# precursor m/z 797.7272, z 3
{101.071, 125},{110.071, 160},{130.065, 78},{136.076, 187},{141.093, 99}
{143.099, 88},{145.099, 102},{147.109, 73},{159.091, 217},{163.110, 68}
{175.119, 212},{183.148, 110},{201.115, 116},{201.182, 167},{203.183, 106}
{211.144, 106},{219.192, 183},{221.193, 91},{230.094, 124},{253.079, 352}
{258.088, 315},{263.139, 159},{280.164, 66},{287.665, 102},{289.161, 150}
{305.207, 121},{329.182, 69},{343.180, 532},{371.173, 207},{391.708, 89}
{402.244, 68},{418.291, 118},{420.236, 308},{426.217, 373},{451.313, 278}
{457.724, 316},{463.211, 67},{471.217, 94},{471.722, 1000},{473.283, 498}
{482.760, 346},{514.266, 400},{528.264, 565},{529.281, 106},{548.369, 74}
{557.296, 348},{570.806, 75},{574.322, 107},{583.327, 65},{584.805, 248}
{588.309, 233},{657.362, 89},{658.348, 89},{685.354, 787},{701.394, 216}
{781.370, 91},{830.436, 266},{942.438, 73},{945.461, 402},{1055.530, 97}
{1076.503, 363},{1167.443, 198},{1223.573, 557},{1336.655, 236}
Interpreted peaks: 175.119: y1, 289.161: y3, 402.244: y4, 473.283: y5, 588.309: y6, 701.394: y7, 830.436: y8, 945.461: y9, 1076.503: y10, 1223.573: y11, 1336.655: y12, 420.236: b1, 557.296: b2, 685.354: b3, 343.180: b3++, 391.708: b4++, 942.438: b5, 471.722: b5++, 1055.530: b6, 528.264: b6++, 584.805: b7++, 658.348: b8++, 781.370: b10++, 463.211: b5-NH3++, 657.362: a3, 230.094: int. PC(cam)-CO, 258.088: int. PC(cam), 371.173: int. PC(cam)I, 101.071: immonium Q, 110.071: immonium H
Best hit: (itraq8)-DHQPC(cam)IIFMDEIDAIGGR
Est. probability: 99%
Lower-ranked matches: none
PTMs: an iTRAQ 8-plex tag on the N-terminus and carbamidomethylation on C5; Calculated mass: 2390.1666 Da; Mass error: -2.8 ppm; Share of listed intensity explained: 62%; Bonds covered: 16 of 17; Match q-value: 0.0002; Organism: Penaeus vannamei; Observed mass: 2390.160 Da

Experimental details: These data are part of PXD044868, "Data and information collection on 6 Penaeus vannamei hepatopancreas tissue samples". Sample organism: Penaeus vannamei. The sample: material: hepatopancreas; treatment: white spot syndrome virus infection; time: 12 h post infection. Proteins were subjected to digestion with trypsin. Instrument: Q Exactive HF.